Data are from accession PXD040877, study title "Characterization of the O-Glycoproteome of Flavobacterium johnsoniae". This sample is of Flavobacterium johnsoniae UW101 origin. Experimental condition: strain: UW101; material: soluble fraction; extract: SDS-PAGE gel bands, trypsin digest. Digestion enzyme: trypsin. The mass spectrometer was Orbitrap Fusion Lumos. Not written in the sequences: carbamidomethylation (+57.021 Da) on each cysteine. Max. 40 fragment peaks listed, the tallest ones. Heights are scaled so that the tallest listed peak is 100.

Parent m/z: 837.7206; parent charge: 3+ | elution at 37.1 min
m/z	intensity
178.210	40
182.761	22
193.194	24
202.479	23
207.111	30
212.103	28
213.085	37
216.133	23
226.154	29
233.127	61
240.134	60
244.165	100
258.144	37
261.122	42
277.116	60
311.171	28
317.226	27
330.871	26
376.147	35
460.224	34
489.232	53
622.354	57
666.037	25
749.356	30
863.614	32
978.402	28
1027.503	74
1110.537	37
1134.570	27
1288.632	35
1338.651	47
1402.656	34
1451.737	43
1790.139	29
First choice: VGTAYEDPYLDLM(ox)FEEYSKPK
How sure: high, 90%
Mods: oxidation on M13; Chemical formula: C115H167N23O38S; Calculated monoisotopic mass: 2510.1563 Da; Error: -6.5 ppm; Explained intensity: 50%; Backbone bonds with an ion: 5 of 20; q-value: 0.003; Source protein: GCN5-related N-acetyltransferase (Fjoh_5056, A5F9R4); Residues: 33-53; Measured neutral mass: 2510.140 Da
Fragment matches: 244.165 (y2), 622.354 (y5), 1027.503 (y8), 1402.656 (y11), 258.144 (b3), 226.154 (y2-H2O), 1110.537 (y9-CH4SO), 1338.651 (y11-CH4SO), 1451.737 (y12-CH4SO), 240.134 (b3-H2O), 311.171 (b4-H2O), 376.147 (int DPY), 489.232 (int DPYL), 749.356 (int PYLDLM(ox))